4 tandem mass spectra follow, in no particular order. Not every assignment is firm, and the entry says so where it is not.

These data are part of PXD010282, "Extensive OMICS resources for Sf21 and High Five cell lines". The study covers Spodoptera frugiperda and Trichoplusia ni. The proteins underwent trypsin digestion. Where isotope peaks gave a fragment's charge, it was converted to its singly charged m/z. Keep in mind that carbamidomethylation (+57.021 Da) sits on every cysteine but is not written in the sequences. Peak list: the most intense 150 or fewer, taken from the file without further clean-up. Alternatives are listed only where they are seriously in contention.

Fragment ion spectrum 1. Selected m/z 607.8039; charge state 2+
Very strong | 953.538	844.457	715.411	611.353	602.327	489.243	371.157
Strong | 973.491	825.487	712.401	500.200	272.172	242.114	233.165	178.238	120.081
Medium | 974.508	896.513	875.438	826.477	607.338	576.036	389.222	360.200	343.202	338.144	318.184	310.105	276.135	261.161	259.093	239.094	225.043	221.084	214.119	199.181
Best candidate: (fo)-NVEELIEQGR
Conf.: 90%
Modifications: formylation on the N-terminus | Intensity explained: 49% | Backbone bonds with an ion: 6 of 9 | Precursor neutral mass: 1213.593 Da
Peak annotations:
- 360.200: y3
- 489.243: y4
- 602.327: y5
- 715.411: y6
- 844.457: y7
- 973.491: y8
- 242.114: b2
- 371.157: b3
- 500.200: b4
- 214.119: a2
- 259.093: EE internal

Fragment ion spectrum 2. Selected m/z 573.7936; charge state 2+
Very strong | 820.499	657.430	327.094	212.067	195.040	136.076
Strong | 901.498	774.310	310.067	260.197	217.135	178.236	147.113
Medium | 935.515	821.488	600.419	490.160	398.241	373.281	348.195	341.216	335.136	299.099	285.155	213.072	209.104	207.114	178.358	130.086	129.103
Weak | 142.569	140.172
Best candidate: N(-nh3)NDYGNLLIK
Conf.: 35%
Could also be: NN(-nh3)DYGNLLIK [35%]; another sequence or form [30%]
Precursor neutral mass: 1145.573 Da
Peak annotations, assuming the first:
- 147.113: y1
- 260.197: y2
- 373.281: y3
- 600.419: y5
- 657.430: y6
- 820.499: y7
- 935.515: y8
- 212.067: b2
- 327.094: b3
- 490.160: b4
- 774.310: b7
- 129.103: y1-H2O
- 130.086: y1-NH3
- 195.040: b2-NH3
- 310.067: b3-NH3
- 299.099: a3
- 285.155: GNL internal
- 335.136: YGN internal
- 398.241: GNLL internal
- 136.076: immonium Y
- 213.072: b2 isotope

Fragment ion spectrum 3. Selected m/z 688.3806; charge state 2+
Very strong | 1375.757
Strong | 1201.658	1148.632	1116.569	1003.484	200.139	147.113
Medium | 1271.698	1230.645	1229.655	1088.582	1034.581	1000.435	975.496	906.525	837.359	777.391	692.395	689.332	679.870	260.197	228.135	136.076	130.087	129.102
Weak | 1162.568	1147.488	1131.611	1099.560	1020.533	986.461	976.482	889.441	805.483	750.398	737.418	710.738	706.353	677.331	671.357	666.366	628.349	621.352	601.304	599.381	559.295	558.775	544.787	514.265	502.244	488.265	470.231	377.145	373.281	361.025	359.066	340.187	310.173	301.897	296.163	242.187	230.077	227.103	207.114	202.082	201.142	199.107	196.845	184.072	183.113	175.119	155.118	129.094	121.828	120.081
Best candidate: NINQTIAPELLK and a sodium ion in place of a proton (+21.982 Da), position not fixed by the fragments
Conf.: 90%
Precursor neutral mass: 1374.747 Da
Peak annotations:
- 147.113: y1
- 260.197: y2
- 373.281: y3
- 621.352: y5
- 692.395: y6
- 805.483: y7
- 906.525: y8
- 1034.581: y9
- 1148.632: y10
- 228.135: b2
- 470.231: b4
- 1003.484: b9
- 1116.569: b10
- 1229.655: b11
- 129.102: y1-H2O
- 130.087: y1-NH3
- 242.187: y2-H2O
- 1131.611: y10-NH3
- 666.366: b6-H2O
- 986.461: b9-NH3
- 200.139: a2
- 1201.658: a11
- 679.870: precursor-NH3 2+
- 1375.757: precursor
- 201.142: a2 isotope

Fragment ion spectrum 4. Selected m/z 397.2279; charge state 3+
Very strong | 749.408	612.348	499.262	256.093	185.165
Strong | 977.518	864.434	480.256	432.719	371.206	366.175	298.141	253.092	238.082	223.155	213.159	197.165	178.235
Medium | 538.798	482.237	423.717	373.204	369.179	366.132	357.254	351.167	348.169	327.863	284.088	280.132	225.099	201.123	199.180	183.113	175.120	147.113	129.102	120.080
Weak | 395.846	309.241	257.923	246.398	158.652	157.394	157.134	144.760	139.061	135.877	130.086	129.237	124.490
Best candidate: LVIDHIQVN(-nh3)R
Conf.: 70%
Could also be: another sequence or form [30%]
Precursor neutral mass: 1188.662 Da
Peak annotations:
- 175.120: y1
- 371.206: y3
- 499.262: y4
- 612.348: y5
- 749.408: y6
- 864.434: y7
- 432.719: y7 2+
- 977.518: y8
- 538.798: y9 2+
- 213.159: b2
- 482.237: y4-NH3
- 423.717: y7-H2O 2+
- 480.256: y8-H2O 2+
- 185.165: a2
- 225.099: DH-CO internal
- 253.092: DH internal
- 366.175: IDH internal